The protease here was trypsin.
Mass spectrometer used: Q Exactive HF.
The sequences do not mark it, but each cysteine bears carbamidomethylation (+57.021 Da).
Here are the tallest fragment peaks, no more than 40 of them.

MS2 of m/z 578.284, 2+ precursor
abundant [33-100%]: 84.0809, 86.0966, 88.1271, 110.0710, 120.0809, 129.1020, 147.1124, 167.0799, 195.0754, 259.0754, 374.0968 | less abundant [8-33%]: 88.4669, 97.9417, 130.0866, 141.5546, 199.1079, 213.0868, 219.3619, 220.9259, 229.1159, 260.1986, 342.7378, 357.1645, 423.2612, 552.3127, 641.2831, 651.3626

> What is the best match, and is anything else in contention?
EM[Oxidation]DLVEYLK (0.99)

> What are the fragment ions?
immonium K-NH3 = 84.0809, immonium L/I = 86.0966, y1-H2O = 129.1020, y1-NH3 = 130.0866, y1 = 147.1124, b2-CH4SO = 213.0868, b2-H2O = 259.0754, y2 = 260.1986, b3-H2O = 374.0968, y3 = 423.2612, y4 = 552.3127, y5 = 651.3626

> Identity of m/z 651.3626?
The ion observed at m/z 651.3626 is y5. It represents the last 5 residues (VEYLK), charge 1+.

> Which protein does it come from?
Isoleucine--tRNA ligase (ileS, Q04JB0, Streptococcus pneumoniae), residues 114 to 122.

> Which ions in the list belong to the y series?
y1, y2, y3, y4 and y5.